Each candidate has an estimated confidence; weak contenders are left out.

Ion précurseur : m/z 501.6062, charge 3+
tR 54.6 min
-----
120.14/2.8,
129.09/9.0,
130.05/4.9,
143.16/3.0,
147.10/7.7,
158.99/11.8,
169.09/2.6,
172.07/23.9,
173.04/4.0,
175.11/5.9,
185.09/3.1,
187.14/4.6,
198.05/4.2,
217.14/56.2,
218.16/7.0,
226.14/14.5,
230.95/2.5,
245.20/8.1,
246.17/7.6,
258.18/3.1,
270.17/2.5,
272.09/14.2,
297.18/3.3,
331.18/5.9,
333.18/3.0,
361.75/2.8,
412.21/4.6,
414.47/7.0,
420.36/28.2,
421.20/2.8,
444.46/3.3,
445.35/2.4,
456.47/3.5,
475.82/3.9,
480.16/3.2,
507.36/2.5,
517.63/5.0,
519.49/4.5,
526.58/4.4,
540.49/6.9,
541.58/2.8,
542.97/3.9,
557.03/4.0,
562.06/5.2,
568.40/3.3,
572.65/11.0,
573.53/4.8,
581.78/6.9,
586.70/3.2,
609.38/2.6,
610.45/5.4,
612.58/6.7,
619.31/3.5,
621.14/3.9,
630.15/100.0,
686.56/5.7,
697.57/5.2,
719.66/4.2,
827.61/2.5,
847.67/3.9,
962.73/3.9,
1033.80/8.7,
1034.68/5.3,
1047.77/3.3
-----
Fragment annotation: 147.10 [y1]; 333.18 [y3]; 847.67 [y7]; 1033.80 [y9]; 630.15 [y11²⁺]; 420.36 [y11³⁺]; 686.56 [y12²⁺]; 245.20 [b2]; 172.07 [b3²⁺]; 129.09 [y1-H2O]; 217.14 [a2]; 572.65 [y10-H2O²⁺ or y10-NH3²⁺]; 158.99 [imm. W]; 1034.68 [y9 M+1]
Peptide: MLPQADKSLWSVK - 99%
PTMs: none | Molecular formula: C68H111N17O19S | Calculated mass: 1501.7963 Da | Precursor error: +0.3 ppm | Share of listed intensity explained: 55% | Bond coverage: 7 of 12 | Residues whose order the peaks leave open: A5-D6, K7-W10, S11-V12

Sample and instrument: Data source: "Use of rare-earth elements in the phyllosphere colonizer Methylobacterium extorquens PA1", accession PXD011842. This sample is of Methylorubrum extorquens PA1 origin. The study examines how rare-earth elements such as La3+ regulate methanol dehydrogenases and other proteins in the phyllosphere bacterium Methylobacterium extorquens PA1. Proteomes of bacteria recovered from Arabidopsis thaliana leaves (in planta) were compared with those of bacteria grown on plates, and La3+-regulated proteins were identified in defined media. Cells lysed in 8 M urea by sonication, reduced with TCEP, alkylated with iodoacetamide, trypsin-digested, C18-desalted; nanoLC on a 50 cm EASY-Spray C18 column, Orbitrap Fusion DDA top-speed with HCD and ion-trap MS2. Sample details: strain: PA1; material: bacterial cells. The protease used was trypsin. The instrument was Orbitrap Fusion, and the fragmentation method was HCD. The fragment scans are low resolution (about ±0.5 m/z).